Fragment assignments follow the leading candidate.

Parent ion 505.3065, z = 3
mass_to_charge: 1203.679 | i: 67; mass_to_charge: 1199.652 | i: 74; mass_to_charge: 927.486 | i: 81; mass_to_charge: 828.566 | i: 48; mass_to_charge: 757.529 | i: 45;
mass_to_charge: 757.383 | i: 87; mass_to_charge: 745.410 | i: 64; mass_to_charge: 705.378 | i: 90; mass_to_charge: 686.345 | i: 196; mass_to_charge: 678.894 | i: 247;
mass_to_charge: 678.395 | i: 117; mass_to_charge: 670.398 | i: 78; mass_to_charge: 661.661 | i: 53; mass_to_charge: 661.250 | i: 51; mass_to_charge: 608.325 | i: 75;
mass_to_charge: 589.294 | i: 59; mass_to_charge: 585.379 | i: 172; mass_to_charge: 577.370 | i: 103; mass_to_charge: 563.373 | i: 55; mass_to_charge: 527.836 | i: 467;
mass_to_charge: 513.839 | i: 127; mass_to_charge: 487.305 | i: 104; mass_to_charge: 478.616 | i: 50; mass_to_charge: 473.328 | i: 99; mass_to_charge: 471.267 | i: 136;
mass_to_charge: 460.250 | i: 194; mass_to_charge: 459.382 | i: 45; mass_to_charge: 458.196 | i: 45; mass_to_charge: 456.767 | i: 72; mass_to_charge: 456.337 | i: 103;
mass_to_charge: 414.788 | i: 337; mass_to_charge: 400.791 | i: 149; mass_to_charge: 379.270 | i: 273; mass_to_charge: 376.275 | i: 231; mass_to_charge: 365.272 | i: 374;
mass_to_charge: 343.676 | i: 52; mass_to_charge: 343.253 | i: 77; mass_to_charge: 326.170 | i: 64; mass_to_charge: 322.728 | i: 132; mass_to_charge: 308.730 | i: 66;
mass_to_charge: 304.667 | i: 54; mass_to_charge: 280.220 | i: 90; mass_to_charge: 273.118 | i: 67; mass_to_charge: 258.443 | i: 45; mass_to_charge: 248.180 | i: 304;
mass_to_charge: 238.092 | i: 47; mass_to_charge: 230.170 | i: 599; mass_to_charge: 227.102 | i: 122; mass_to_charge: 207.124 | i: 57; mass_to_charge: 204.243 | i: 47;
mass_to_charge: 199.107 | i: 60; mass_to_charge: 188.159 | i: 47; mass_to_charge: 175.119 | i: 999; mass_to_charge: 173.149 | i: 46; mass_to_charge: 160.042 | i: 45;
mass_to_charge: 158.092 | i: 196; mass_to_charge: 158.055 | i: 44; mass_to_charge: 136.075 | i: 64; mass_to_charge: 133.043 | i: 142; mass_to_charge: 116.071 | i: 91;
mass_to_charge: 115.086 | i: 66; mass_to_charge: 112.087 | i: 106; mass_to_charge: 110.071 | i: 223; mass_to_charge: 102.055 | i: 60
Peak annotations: 175.119 y(1); 460.250 y(4); 589.294 y(5); 686.345 y(6); 343.676 y(6)^2+; 757.383 y(7); 927.486 y(9); 322.728 b(2)^2+; 757.529 b(3); 379.270 b(3)^2+; 828.566 b(4); 414.788 b(4)^2+; 527.836 b(6)^2+; 577.370 b(7)^2+; 670.398 b(9)^2+; 158.092 y(1)-17; 273.118 y(2)-17; 326.170 int. PEV; 102.055 immonium E; 112.087 immonium R-17; 230.170 intact tag
Candidate peptides: {"(tmt)-K(tmt)GLAPEVADR": 0.99}
Modified residues: a TMT 6/10/11-plex tag on the N-terminus and a TMT 6/10/11-plex tag on K1 | Calculated mass: 1512.9030 Da | Precursor mass error: -3.5 ppm | Intensity explained: 49%

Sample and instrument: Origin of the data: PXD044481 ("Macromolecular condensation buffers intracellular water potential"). Derived from Mus musculus. Recorded for this sample: material: primary lung fibroblasts; tmt channels: control, hypoosmotic, hyperosmotic, low temperature, high temperature (duplicates) mixed in one run. The peptides come from proteins digested with trypsin. These are HCD spectra acquired on Q Exactive.